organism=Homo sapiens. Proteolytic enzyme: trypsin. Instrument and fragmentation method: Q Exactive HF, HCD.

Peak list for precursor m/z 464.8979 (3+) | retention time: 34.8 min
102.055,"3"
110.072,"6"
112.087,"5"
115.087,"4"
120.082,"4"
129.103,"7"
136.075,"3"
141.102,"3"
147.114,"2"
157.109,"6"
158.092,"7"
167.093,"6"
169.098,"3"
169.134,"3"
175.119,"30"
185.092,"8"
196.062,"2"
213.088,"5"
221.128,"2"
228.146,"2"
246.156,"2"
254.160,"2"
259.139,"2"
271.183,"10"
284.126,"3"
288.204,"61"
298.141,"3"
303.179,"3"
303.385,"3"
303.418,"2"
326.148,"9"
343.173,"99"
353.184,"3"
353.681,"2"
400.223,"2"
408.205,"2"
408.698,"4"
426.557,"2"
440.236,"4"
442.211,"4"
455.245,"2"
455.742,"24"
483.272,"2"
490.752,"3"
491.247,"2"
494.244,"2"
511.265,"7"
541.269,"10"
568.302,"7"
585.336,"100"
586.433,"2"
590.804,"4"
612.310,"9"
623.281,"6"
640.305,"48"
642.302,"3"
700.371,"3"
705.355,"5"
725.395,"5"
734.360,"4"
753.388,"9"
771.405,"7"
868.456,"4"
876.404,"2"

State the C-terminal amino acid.
Arginine (R)

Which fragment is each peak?
y1+ +R = 175.119 | y2+ +Q = 303.179 | y3+ +H = 440.236 | y4+ +Q = 568.302 | y5+ +H = 705.355 | y5++ = 353.184 | y8++ +TFQ = 541.269 | y9++ +V = 590.804 | y10+++ +P = 426.557 | b2+ +DP = 213.088 | y1-H2O+ = 157.109 | y1-NH3+ = 158.092 | y6-NH3++ = 408.698 | a2+ = 185.092 | immonium H = 110.072 | immonium R-NH3 = 112.087 | immonium F = 120.082

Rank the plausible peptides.
DPVTFQHQHQR
Est. probability: 99%